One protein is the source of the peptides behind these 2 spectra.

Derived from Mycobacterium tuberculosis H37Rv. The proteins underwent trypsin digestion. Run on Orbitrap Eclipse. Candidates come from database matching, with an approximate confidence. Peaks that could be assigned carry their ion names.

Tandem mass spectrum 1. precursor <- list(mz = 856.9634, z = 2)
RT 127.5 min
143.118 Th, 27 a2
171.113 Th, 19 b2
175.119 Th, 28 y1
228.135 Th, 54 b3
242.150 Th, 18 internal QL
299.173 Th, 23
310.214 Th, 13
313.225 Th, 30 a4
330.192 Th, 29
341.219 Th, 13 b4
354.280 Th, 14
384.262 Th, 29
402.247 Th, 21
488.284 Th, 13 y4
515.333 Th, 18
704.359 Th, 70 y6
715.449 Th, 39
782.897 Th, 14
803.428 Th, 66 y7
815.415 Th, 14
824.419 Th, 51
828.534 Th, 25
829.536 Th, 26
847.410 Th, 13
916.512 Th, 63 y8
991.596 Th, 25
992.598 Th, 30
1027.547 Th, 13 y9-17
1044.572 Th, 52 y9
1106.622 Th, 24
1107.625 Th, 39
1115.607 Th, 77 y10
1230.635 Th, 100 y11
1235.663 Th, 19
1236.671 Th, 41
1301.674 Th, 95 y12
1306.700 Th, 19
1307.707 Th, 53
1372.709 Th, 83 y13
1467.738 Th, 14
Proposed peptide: GLGLAADAQLVSEELAR
Confidence: near certain, 99%

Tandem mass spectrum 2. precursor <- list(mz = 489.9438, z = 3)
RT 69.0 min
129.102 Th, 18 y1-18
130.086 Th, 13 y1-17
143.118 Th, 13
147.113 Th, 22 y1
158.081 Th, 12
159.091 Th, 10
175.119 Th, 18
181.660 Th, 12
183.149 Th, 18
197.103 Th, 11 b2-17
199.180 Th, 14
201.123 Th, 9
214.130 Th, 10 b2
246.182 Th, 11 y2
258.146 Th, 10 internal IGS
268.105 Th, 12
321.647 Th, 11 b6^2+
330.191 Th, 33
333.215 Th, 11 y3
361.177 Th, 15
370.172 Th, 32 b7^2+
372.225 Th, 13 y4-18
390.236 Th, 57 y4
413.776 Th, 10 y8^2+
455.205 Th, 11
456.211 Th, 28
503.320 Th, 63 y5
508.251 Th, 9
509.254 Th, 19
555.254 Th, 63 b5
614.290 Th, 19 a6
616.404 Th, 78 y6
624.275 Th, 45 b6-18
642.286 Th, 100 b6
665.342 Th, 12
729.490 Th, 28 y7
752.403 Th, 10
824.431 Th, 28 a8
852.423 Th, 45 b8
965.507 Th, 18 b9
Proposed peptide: GRPEDSPLLIGSVK
Confidence: near certain, 99%

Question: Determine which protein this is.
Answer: Phenolphthiocerol/phthiocerol polyketide synthase subunit A (ppsA, P9WQE7).